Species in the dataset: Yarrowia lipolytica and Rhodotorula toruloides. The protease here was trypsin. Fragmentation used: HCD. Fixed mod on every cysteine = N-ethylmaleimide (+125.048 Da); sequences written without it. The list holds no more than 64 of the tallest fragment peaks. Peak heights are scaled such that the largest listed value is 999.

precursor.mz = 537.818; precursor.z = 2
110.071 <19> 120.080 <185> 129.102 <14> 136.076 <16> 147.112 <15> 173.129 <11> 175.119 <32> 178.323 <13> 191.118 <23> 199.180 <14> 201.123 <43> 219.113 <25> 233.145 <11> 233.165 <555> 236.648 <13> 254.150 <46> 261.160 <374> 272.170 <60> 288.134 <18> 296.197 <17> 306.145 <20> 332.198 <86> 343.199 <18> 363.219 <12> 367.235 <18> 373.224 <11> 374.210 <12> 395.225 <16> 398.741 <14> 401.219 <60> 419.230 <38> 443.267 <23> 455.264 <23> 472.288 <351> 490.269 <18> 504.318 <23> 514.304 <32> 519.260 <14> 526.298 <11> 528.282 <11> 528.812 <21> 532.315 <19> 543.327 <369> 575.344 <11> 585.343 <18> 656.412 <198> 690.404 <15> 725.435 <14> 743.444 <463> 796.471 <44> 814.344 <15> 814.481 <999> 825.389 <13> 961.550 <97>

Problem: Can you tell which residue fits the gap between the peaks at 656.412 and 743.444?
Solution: Difference 87.032, in line with serine (S) (residue mass 87.032).

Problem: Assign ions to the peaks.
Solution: 175.119 [y1], 472.288 [y4], 543.327 [y5], 272.170 [y5(2+)], 656.412 [y6], 743.444 [y7], 814.481 [y8], 961.550 [y9], 261.160 [b2], 332.198 [b3], 419.230 [b4], 532.315 [b5], 455.264 [y4-17], 526.298 [y5-17], 725.435 [y7-18], 363.219 [y7-18(2+)], 796.471 [y8-18], 398.741 [y8-18(2+)], 401.219 [b4-18], 514.304 [b5-18], 585.343 [b6-18], 233.165 [a2], 504.318 [a5], 528.812 [parent-18(2+)], 173.129 [internal-SL-28], 191.118 [internal-FA-28], 201.123 [internal-SL], 219.113 [internal-FA], 288.134 [internal-FAS-18], 306.145 [internal-FAS], 343.199 [internal-ASLA], 120.080 [imm. F]

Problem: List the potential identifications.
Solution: {"LFASLAPLSR": "99%"}

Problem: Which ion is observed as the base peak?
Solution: The ion y8 gives the peak at m/z 814.481; it corresponds to the last 8 residues (ASLAPLSR), charge 1+.

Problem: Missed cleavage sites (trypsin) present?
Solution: No missed sites.

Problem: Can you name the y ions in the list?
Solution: y1, y4, y5, y6, y7, y8 and y9.